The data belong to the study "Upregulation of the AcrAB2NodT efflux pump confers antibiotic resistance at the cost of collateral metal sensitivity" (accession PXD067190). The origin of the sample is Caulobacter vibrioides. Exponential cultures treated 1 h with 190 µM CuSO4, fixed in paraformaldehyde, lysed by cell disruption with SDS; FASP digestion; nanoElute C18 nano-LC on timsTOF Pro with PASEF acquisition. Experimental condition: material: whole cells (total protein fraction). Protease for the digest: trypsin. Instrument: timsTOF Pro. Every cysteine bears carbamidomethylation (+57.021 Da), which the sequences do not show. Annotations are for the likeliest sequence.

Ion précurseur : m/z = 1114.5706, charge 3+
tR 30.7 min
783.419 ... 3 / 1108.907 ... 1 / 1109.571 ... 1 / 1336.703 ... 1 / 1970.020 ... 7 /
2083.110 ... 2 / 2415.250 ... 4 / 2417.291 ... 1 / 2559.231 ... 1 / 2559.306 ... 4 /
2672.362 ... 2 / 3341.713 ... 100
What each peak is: 1970.02 [y19], 2083.11 [y20 +I], 2415.25 [y23 +GQF], 2559.31 [y25 +GS], 2672.36 [y26 +L], 1336.70 [y26++], 783.42 [b8], 1108.91 [p-NH3+++], 3341.71 [p]
Proposed peptide: AEGAELVLGSGQFIPGFEDQLVGAKPGDDVVVK (prob. 0.60)
Observed mass: 3340.690 Da